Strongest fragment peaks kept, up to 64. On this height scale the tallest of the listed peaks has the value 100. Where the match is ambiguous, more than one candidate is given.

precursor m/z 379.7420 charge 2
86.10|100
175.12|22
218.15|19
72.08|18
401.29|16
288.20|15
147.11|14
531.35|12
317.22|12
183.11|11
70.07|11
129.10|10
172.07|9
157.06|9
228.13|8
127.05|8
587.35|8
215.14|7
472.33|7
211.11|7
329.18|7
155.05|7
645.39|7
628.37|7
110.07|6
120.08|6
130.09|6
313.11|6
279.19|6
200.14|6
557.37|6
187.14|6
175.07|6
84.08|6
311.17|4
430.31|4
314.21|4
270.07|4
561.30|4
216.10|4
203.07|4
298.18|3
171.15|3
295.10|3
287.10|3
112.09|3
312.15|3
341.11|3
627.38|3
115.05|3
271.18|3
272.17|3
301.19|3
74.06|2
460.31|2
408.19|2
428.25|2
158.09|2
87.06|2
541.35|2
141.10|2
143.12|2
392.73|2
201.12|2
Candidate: LNTLVAK (very strong, 99%)
Elemental formula: C34H63N9O10 | Mass error: -0.5 ppm | Matched intensity: 57% | Protein match: Lipoprotein (FRAAL1402, Q0RQW2) | Protein's organism: Frankia alni | Neutral mass: 757.469 Da | Order taken from the database: none
Fragment ions: Imm-V (72.08), Imm-T (74.06), Imm-K-NH3 (84.08), Imm-L/I (86.10), Imm-N (87.06), y_1-H2O+ (129.10), y_1-NH3+ (130.09), y_1+ (147.11), TL-CO internal (187.14), a_2+ (200.14), y_2-NH3+ (201.12), b_2-NH3+ (211.11), TL internal (215.14), NT internal (216.10), y_2+ (218.15), b_2+ (228.13), a_3+ (301.19), b_3-H2O+ (311.17), b_3-NH3+ (312.15), TLV internal (314.21), y_3+ (317.22), b_3+ (329.18), NTLV internal (428.25), y_4+ (430.31), y_5+ (531.35), y_6-H2O+ (627.38), y_6-NH3+ (628.37), y_6+ (645.39)

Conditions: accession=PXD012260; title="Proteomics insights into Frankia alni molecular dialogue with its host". Source species: Frankia alni ACN14a. Experimental condition: strain: ACN14a. Proteolysis was carried out with trypsin. Acquired on Q Exactive.